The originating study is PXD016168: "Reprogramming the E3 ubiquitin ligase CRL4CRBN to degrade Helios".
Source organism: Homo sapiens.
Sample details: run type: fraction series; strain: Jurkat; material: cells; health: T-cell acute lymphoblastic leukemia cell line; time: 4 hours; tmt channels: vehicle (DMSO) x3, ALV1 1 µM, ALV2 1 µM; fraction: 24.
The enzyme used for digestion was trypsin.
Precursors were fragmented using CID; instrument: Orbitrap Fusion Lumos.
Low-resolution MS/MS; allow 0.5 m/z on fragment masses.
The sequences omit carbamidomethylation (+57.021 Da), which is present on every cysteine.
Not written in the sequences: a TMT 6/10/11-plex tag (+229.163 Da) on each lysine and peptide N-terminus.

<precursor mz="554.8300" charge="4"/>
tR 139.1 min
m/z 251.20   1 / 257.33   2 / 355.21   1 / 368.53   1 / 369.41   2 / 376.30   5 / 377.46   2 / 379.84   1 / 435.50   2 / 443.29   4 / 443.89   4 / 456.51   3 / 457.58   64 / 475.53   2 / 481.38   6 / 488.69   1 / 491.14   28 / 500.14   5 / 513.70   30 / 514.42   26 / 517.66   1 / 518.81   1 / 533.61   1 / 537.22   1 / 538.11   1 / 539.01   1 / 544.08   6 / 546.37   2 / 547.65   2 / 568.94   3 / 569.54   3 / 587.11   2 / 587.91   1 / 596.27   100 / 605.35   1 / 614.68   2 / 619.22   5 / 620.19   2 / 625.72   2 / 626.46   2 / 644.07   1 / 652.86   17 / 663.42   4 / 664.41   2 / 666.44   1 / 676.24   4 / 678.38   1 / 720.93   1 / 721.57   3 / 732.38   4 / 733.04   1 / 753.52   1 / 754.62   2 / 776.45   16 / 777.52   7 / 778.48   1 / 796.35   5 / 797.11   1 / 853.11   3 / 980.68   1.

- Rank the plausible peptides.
  QSAFLHLPLPEQIHK
Estimated confidence: 99%

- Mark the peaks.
  376.30: y1
257.33: y2 2+
626.46: y3
491.14: y6 2+
596.27: y8 2+
652.86: y9 2+
663.42: b4
776.45: b5
457.58: b6 2+
513.70: b7 2+
619.22: b9 2+
664.41: b4 isotope